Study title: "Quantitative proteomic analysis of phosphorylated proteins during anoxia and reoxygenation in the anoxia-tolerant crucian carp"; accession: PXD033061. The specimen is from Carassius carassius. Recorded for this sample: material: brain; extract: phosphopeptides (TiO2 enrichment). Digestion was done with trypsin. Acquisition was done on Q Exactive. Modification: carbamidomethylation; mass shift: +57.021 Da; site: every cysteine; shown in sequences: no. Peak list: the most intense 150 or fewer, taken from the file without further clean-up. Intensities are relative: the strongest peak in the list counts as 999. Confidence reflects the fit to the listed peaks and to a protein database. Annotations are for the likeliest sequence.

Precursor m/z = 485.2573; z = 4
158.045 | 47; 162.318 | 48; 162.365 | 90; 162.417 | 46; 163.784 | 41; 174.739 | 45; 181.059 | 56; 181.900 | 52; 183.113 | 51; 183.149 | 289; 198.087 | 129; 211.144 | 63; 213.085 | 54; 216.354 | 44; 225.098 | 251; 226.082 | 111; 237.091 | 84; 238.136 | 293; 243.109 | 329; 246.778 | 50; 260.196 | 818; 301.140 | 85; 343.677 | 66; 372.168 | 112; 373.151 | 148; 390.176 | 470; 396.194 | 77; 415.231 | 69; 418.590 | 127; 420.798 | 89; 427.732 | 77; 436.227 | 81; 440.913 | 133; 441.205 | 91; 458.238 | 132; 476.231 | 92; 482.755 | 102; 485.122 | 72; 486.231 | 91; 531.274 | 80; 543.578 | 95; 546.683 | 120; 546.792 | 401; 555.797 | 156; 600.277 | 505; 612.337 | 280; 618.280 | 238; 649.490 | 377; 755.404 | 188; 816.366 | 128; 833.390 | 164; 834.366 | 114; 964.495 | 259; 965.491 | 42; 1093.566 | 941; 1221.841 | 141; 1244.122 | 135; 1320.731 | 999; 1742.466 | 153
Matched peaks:
- 183.15: internal PL-CO
- 211.14: internal PL
- 213.09: internal DP
- 225.10: b2-H2O
- 226.08: b2-NH3
- 243.11: b2
- 260.20: y2
- 372.17: b3-H2O
- 373.15: b3-NH3
- 390.18: b3
- 440.91: y11³⁺
- 546.79: y9-H2O²⁺
- 555.80: y9²⁺
- 600.28: b5-H2O
- 612.34: y10²⁺
- 755.40: y6
- 1093.57: y9-NH3
- 1320.73: y11
Ranking:
1) QNFIDPLQNLHDKDLK, probable
Modified residues: none | Chemical formula: C86H136N24O27 | Calculated mass: 1937.0007 Da | Share of listed intensity explained: 59% | Bonds covered: 7 of 15 | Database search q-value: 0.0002 | Neutral mass: 1937.000 Da | Residues whose order the peaks leave open: Q1-N2, I4-D5, Q8-L10, H11-D14, L15-K16